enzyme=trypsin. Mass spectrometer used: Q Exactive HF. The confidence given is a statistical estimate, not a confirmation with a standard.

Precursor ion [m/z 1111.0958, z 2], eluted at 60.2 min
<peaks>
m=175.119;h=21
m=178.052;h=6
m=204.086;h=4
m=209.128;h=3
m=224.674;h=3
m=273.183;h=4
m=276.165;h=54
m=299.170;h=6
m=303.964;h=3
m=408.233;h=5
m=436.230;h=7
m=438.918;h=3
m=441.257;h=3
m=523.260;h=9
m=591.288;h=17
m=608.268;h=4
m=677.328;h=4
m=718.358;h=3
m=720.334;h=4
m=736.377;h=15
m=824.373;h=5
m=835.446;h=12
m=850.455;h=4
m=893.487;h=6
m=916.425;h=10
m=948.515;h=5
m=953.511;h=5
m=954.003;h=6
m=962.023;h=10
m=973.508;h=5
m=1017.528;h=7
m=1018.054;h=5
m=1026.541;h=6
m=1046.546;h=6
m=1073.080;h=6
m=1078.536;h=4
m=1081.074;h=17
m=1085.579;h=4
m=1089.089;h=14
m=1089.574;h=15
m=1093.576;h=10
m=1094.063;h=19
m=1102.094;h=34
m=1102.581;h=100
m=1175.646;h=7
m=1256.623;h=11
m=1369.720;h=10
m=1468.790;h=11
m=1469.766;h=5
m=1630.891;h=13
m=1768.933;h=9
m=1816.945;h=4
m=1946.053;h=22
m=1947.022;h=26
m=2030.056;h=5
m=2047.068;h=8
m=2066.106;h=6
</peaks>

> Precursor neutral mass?
It is 2220.177 Da, since (m/z − 1.00728) × 2 gives that value.

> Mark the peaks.
y_1 at 175.119 | y_2 at 276.165 | y_4 at 591.288 | y_5 at 720.334 | y_8 at 1046.546 | y_15++ at 893.487 | y_16++ at 962.023 | b_3 at 299.170 | b_4 at 436.230 | b_5 at 523.260 | b_7 at 736.377 | b_8 at 835.446 | b_9 at 948.515 | b_11 at 1175.646 | b_15 at 1630.891 | b_17 at 1946.053 | b_17++ at 973.508 | b_18 at 2047.068 | y_7-NH3 at 916.425 | y_10-NH3 at 1256.623 | y_11-NH3 at 1369.720 | y_12-NH3 at 1468.790 | y_15-NH3 at 1768.933 | y_16-NH3++ at 953.511 | y_17-NH3++ at 1017.528 | b_7-H2O at 718.358 | b_18-NH3 at 2030.056 | a_4 at 408.233 | prec-H2O++ at 1102.094 | prec-NH3++ at 1102.581

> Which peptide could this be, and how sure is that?
1. AVQHSNVVINLIGREWETR: secure, 99%

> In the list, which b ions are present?
b3, b4, b5, b7, b8, b9, b11, b15, b17 and b18.